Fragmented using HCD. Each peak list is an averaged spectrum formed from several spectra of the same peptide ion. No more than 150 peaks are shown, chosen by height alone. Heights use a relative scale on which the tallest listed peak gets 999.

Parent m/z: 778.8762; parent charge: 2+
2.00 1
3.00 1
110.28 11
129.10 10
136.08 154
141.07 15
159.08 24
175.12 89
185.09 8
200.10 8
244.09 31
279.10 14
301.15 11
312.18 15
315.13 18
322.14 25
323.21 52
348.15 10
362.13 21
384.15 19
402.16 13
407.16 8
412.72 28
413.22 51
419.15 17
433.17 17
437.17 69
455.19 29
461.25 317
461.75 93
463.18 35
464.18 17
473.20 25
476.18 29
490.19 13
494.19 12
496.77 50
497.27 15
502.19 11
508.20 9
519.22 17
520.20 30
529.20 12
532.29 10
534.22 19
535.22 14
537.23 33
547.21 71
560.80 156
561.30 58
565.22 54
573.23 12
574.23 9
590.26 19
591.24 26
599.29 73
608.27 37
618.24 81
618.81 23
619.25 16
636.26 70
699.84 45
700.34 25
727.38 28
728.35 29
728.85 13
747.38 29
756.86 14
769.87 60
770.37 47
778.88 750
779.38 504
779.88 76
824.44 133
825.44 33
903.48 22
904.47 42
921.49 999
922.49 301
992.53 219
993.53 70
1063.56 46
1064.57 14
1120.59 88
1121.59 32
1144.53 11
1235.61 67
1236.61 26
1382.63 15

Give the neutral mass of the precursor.
1555.738 Da, where the mass equals 2 times (m/z − 1.00728).

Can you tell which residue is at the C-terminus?
It is arginine (R).

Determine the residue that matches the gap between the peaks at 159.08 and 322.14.
The interval measures 163.06 and matches tyrosine (Y), residue mass 163.06.

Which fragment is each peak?
175.12  y1 +R
312.18  y2 +H
413.22  y3 +T
599.29  y5 +GE
727.38  y6 +K
824.44  y7 +P
412.72  y7++
921.49  y8 +P
461.25  y8++
992.53  y9 +A
496.77  y9++
1063.56  y10 +A
532.29  y10++
1120.59  y11 +G
560.80  y11++
1235.61  y12 +D
699.84  y13++ +Y
728.35  y14++ +G
159.08  b2 +TG
322.14  b3 +Y
437.17  b4 +D
494.19  b5 +G
565.22  b6 +A
636.26  b7 +A
1144.53  b12
1382.63  b14 +TH
903.48  y8-H2O
904.47  y8-NH3
141.07  b2-H2O
419.15  b4-H2O
476.18  b5-H2O
547.21  b6-H2O
537.23  a6
608.27  a7
769.87  prec-H2O++
778.88  prec++
200.10  int(GAA)
244.09  int(DGA)
279.10  int(YD)
315.13  int(DGAA)
323.21  int(PPK)
407.16  int(YDGA)
136.08  imm(Y)
461.75  y8++ 13C
497.27  y9++ 13C
561.30  y11++ 13C
700.34  y13++ 13C
728.85  y14++ 13C
770.37  prec-H2O++ 13C
779.38  prec++ 13C
779.88  prec++ 13C2
825.44  y7 13C
922.49  y8 13C
993.53  y9 13C
1064.57  y10 13C
1121.59  y11 13C
1236.61  y12 13C

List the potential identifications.
TGYDGAAPPKGETHR
Certainty: 0.99

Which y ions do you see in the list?
y1, y2, y3, y5, y6, y7, y8, y9, y10, y11, y12, y13 and y14.